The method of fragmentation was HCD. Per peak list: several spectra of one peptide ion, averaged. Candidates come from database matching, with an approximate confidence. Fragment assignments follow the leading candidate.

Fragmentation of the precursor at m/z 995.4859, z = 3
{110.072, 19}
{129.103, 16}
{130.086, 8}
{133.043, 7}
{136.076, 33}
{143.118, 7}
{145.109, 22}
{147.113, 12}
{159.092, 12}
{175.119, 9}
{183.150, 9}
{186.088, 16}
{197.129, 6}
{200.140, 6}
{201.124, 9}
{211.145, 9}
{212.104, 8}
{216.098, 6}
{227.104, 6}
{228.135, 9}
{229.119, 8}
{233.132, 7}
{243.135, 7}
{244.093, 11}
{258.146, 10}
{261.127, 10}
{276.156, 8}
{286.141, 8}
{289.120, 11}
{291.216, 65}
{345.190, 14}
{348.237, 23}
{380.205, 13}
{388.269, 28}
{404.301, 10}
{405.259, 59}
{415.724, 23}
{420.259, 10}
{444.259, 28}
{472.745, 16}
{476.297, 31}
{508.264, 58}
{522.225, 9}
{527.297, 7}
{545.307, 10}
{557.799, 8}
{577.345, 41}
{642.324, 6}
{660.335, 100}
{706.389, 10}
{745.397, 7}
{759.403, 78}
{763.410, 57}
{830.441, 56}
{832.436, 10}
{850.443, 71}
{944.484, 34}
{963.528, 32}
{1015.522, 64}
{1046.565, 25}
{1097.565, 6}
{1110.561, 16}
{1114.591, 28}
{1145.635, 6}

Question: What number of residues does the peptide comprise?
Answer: A total of 27 residues.

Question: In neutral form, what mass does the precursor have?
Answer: Evaluating 3 × (m/z − 1.00728) gives 2983.436 Da.

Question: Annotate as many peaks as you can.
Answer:
b5 660.335
b6 759.403
y8 850.443
y1 291.216
b9 1015.522
y3 405.259
y7 763.410
b7 830.441
y5 577.345
b8 944.484
y9 963.528
y4 476.297
b3 444.259
b10 1114.591
y10-CH4SO 1046.565
y2 348.237
cleaved tag 145.109
y10 1110.561
internal AN 186.088
b2 345.190
b4 545.307
internal LSG 258.146
y6 706.389
y8-H2O 832.436
internal M(+15.99)L 261.127
internal VT 201.124
internal EV 229.119
internal DVA 286.141
Imm-C(cam) 133.043
b4-H2O 527.297
internal M(+15.99)L-CO 233.132
y7-H2O 745.397
y11-CH4SO 1145.635
b10-NH3 1097.565
b5-H2O 642.324

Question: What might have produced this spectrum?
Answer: (+144.10)-AEVTDVANAVLDGTDC(+57.02)VM(+15.99)LSGETAGGK(+144.10) (very strong)

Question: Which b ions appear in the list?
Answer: b2, b3, b4, b5, b6, b7, b8, b9 and b10.

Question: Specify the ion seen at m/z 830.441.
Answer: For m/z 830.441, the assignment is b7: the first 7 residues (AEVTDVA), charge 1+.

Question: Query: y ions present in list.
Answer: y1, y2, y3, y4, y5, y6, y7, y8, y9 and y10.